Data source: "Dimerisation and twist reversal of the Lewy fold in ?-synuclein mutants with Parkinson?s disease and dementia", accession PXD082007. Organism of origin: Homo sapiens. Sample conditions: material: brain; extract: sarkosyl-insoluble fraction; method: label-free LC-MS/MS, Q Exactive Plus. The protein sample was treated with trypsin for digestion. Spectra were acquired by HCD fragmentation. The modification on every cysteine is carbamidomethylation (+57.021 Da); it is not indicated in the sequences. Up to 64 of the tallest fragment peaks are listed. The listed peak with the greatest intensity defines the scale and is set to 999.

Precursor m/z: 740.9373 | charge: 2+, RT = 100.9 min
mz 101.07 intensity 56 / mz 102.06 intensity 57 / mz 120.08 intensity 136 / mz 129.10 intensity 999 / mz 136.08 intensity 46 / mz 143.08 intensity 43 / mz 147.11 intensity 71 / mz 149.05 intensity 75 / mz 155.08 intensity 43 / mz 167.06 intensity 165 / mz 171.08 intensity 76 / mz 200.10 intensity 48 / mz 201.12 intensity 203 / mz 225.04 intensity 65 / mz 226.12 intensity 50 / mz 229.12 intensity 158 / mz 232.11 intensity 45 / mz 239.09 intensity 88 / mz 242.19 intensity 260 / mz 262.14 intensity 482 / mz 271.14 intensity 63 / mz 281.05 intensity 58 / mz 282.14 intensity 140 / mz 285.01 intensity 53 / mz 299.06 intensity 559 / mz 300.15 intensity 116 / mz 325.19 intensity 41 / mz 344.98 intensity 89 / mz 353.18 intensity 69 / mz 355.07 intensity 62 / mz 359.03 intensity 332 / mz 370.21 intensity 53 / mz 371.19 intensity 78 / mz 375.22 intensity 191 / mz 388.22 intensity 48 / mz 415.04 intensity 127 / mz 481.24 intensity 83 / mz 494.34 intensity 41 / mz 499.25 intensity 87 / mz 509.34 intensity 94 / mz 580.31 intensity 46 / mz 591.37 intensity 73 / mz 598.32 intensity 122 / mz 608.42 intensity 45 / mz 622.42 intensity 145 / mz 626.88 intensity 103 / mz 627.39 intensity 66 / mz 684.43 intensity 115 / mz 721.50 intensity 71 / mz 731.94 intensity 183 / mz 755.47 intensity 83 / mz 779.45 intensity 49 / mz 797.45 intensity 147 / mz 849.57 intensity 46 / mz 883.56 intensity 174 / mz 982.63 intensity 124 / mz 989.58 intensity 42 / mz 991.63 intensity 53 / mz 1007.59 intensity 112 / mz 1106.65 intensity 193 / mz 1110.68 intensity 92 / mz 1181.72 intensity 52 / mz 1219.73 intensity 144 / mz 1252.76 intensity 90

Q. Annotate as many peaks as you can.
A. 262.14 y(2), 242.19 int(LK), 201.12 a(2), 1106.65 b(11), 375.22 y(3), 731.94 p-H2O 2+, 883.56 y(8), 229.12 b(2), 797.45 b(8), 1219.73 b(12), 282.14 b(3)-H2O, 982.63 y(9), 598.32 b(6), 300.15 b(3), 684.43 y(6), 1007.59 b(10), 626.88 y(12) 2+, 1110.68 y(10), 1252.76 y(12), 499.25 b(5), 481.24 b(5)-H2O, 755.47 y(7), 371.19 b(4), 591.37 y(11) 2+, 353.18 b(4)-H2O, 271.14 int(AAQ), 102.06 a(1), 101.07 Imm-Q, 1181.72 y(11), 779.45 b(8)-H2O, 200.10 int(AQ), 580.31 b(6)-H2O, 143.08 int(AA), 989.58 b(10)-H2O

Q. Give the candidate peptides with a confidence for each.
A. {"EVAAQVKAPLVLKD": 0.99}

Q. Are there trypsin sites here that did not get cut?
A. The chain stayed uncut after K7 and K13, which makes 2.